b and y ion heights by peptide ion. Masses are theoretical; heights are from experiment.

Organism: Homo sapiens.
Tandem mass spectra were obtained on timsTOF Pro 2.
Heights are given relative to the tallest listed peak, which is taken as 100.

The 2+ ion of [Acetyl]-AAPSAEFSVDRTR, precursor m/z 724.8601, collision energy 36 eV
```
(282.14 45) b3
(369.18 21) b4
(569.26 100) b6
(733.40 52) y6
(1167.58 48) y10
```

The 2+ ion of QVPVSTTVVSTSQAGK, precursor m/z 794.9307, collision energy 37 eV
```
(490.26 63) y5
(678.34 31) y7
(777.41 76) y8
(876.48 100) y9
(977.53 49) y10
(1078.57 41) y11
(1361.73 81) y14
```

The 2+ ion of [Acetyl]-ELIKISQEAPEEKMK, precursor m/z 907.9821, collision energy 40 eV
```
(526.32 100) b4
(639.41 84) b5
(726.44 51) b6
(761.39 28) y6
(961.47 67) y8
(1089.52 53) y9
(1176.56 40) y10
(1289.64 62) y11
```

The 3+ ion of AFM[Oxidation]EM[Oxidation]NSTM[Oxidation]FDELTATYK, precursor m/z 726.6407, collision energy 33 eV
```
(411.22 56) y3
(642.23 75) b5
(825.44 64) y7
(843.30 93) b7
(940.46 100) y8
```

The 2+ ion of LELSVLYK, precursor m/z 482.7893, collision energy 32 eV
```
(310.18 72) y2
(423.26 100) y3
(522.33 30) y4
(609.36 70) y5
(722.44 42) y6
(851.49 60) y7
```

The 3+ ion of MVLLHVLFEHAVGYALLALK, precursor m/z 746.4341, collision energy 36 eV
```
(260.20 100) y2
(344.20 40) b3
(444.32 30) y4
(457.28 53) b4
(557.40 51) y5
(578.35 52) y11++
(594.34 59) b5
(610.34 50) b10++
(628.44 43) y6
(645.85 75) b11++
(693.41 74) b6
(695.39 73) b12++
(716.40 63) y13++
(772.95 55) y14++
(791.50 24) y7
(806.50 30) b7
(822.48 71) y15++
(840.95 60) b15++
(848.52 38) y8
(891.01 48) y16++
(897.49 47) b16++
(947.55 32) y17++
(947.59 52) y9
(953.56 15) b8
(989.55 27) b18++
(1004.09 42) y18++
(1018.63 36) y10
(1053.63 49) y19++
(1082.61 47) b9
(1155.69 42) y11
(1290.70 17) b11
(1446.79 20) b13
```

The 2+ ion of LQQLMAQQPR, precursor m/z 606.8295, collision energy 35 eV
```
(272.17 64) y2
(370.21 53) b3
(528.29 53) y4
(599.33 65) y5
(730.37 39) y6
(843.45 100) y7
(971.51 46) y8
```

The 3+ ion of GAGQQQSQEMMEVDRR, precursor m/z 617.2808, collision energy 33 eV
```
(331.22 100) y2
(403.20 23) y6++
(468.72 21) y7++
(597.27 76) y9++
(640.79 81) y10++
(657.30 56) b7
(674.36 24) y5
(704.82 50) y11++
(768.85 72) y12++
(861.39 77) y14++
(936.44 38) y7
(1065.48 53) y8
```

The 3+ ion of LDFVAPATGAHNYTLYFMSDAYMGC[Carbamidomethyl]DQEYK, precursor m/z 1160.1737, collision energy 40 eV
```
(310.18 87) y2
(376.19 67) b3
(475.26 16) b4
(546.29 67) b5
(567.28 20) y4
(597.23 34) y9++
(682.30 24) y5
(729.85 76) b14++
(786.40 22) b15++
(815.43 66) b8
(842.33 29) y6
(867.93 79) b16++
(899.36 24) y7
(941.46 100) b17++
(954.37 62) y15++
(1006.98 38) b18++
(1030.40 62) y8
(1050.50 40) b19++
(1108.01 38) b20++
(1143.53 76) b21++
(1193.46 97) y9
(1225.06 8) b22++
(1264.50 20) y10
(1268.52 37) y20++
(1290.58 51) b23++
(1319.09 49) b24++
(1399.11 48) b25++
(1466.56 17) y12
(1502.63 8) y26++
(1666.70 49) b29++
```